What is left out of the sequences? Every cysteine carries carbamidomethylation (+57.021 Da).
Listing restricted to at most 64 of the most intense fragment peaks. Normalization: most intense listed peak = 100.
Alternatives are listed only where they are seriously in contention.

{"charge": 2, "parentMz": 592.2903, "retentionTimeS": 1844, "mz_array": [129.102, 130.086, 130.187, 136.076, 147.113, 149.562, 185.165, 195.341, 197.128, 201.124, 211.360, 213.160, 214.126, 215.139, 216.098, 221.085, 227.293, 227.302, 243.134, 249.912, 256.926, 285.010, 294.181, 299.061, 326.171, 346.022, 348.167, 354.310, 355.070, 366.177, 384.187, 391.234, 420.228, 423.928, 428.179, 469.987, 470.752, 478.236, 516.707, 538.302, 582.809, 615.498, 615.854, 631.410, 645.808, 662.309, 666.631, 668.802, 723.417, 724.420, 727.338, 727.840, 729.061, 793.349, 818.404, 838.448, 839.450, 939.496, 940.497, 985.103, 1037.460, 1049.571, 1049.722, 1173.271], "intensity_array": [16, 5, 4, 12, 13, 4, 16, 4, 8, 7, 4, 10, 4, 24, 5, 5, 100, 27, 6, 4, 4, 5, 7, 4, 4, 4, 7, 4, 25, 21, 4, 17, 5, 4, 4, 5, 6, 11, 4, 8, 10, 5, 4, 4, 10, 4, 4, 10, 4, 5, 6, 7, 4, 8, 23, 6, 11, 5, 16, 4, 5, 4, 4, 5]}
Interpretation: DLHPNTDPFK (99%)
Chemical formula: C53H78N14O17; Theoretical neutral mass: 1182.5669 Da; Mass error: -0.8 ppm; Intensity explained: 24%; Cleavages seen: 5 of 9; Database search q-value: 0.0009; Protein: Cadherin-13 (CDH13, P55290); Protein positions: 610-619; Protein's organism: Homo sapiens; Measured neutral mass: 1182.566 Da
Fragment annotation: 129.102 [y1-H2O], 130.086 [y1-NH3], 147.113 [y1], 201.124 [a2], 294.181 [y2], 348.167 [b3-H2O], 366.177 [b3], 391.234 [y3], 428.179 [int. PNTD], 478.236 [y8++], 793.349 [b7], 818.404 [y7], 1037.460 [b9]

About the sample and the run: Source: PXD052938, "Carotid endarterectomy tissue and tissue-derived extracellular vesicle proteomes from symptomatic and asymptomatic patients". Sample organism: Homo sapiens. Tissue was pulverised and extracted in RIPA buffer. EVs were isolated by collagenase digestion, size exclusion chromatography and density gradient ultracentrifugation. Digestion used the PreOmics iST kit (Lys-C/trypsin). Label-free LC-MS/MS was run on an Orbitrap Exploris 480. The proteins had been digested by trypsin. Instrument: Orbitrap Exploris 480; fragmentation: HCD.